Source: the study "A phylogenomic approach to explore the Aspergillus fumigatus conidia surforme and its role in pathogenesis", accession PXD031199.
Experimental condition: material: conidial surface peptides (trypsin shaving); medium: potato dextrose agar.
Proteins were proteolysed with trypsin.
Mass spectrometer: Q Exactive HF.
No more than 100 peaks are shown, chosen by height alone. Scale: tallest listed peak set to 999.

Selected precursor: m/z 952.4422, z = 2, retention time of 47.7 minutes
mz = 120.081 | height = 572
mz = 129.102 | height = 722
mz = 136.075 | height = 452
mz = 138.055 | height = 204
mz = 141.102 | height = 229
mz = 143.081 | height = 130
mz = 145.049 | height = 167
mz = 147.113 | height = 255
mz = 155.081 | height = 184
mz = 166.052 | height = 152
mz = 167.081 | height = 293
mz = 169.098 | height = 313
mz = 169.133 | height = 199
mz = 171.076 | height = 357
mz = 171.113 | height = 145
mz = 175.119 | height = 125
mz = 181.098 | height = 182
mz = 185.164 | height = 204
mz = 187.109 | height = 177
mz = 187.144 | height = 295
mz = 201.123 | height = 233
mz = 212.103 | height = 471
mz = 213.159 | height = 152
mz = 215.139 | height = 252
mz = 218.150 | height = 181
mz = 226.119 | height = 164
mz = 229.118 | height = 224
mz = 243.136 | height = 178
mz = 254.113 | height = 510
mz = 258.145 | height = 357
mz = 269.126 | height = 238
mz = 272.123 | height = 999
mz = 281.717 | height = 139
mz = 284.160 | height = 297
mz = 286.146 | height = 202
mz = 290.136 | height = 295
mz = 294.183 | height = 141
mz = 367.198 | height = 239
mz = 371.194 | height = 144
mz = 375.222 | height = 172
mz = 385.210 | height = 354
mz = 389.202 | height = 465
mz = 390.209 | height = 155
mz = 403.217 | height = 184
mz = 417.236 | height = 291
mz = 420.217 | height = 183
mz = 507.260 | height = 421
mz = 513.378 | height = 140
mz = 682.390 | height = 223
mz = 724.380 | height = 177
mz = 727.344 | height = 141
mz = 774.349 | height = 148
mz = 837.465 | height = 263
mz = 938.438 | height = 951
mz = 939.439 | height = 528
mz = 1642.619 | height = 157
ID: TSTLVEYGDPNGYSAMAK
Probability correct: 0.90
Modified residues: none | Formula: C82H126N20O30S | Theoretical neutral mass: 1902.8669 Da | Bonds covered: 7 of 17 | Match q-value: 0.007 | Neutral mass: 1902.870 Da
What each peak is: 129.102: y1-H2O+ | 136.075: imm(Y) | 147.113: y1+ | 171.076: b2-H2O+ | 201.123: y2-NH3+ | 218.150: y2+ | 269.126: int. PNG | 272.123: b3-H2O+ | 290.136: b3+ | 375.222: a4+ | 385.210: b4-H2O+ | 403.217: b4+ | 507.260: y5+ | 727.344: y7+ | 938.438: y9+ | 939.439: y9+ 13C